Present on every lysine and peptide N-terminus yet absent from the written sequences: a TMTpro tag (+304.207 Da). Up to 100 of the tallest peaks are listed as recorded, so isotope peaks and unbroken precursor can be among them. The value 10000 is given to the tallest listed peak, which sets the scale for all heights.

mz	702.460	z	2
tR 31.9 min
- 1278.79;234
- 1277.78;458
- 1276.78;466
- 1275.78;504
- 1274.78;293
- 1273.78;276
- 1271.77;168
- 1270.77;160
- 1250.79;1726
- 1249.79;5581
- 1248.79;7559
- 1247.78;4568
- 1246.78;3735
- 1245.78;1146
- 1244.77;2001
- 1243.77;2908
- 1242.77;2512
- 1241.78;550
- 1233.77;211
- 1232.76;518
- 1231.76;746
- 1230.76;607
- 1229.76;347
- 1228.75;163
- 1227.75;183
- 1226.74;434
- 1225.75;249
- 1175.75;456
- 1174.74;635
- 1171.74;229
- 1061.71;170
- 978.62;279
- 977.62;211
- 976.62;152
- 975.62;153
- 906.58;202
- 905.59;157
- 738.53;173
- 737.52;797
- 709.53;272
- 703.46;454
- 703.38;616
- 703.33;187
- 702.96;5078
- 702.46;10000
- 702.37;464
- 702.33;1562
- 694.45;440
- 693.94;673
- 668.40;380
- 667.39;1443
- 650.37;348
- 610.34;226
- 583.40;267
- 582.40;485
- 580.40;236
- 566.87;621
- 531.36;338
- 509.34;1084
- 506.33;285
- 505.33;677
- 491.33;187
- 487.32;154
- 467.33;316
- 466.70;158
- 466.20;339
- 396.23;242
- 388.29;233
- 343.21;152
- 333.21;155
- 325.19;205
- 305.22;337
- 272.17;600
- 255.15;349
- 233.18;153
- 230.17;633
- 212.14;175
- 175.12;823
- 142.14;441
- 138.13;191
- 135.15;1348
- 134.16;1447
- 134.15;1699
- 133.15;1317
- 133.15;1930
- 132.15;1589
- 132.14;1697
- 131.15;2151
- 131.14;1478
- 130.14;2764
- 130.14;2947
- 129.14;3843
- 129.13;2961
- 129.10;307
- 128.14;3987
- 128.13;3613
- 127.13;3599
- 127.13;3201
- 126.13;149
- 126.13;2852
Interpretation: KPVQAPR (0.95)
Formula: C51[13C]14H112N14[15N]4O15; Calculated monoisotopic mass: 1402.8906 Da; Share of listed intensity explained: 57%; Cleavages seen: 4 of 6; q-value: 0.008; Protein's organism: Mus musculus; Measured neutral mass: 1402.905 Da; Residues whose order the peaks leave open: P2-Q4
Assignments:
mz,ion
175.12,y1
272.17,y2
343.21,y3
667.39,y6
737.52,b1
1061.71,b4
531.36,b4 2+
566.87,b5 2+
255.15,y2-NH3
650.37,y6-NH3
709.53,a1
693.94,p-NH3 2+
702.46,p 2+
305.22,cleaved tag
126.13,reporter
126.13,reporter
127.13,reporter
127.13,reporter
128.13,reporter
128.14,reporter
129.13,reporter
129.14,reporter
130.14,reporter
130.14,reporter
131.14,reporter
131.15,reporter
132.14,reporter
132.15,reporter
133.15,reporter
133.15,reporter
134.15,reporter
134.16,reporter
135.15,reporter
668.40,y6 M+1
694.45,p-NH3 2+ M+1
702.96,p 2+ M+1
703.46,p 2+ M+2
738.53,b1 M+1

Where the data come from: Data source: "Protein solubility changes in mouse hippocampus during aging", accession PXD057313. Species: Mus musculus. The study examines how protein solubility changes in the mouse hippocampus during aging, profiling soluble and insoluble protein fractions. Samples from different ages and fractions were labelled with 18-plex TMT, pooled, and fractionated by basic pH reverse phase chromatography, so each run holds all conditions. Recorded for this sample: run type: fraction series; material: hippocampus; fraction: 7. For digestion, trypsin was used. Spectra were acquired by HCD fragmentation; the instrument was Orbitrap Exploris 480.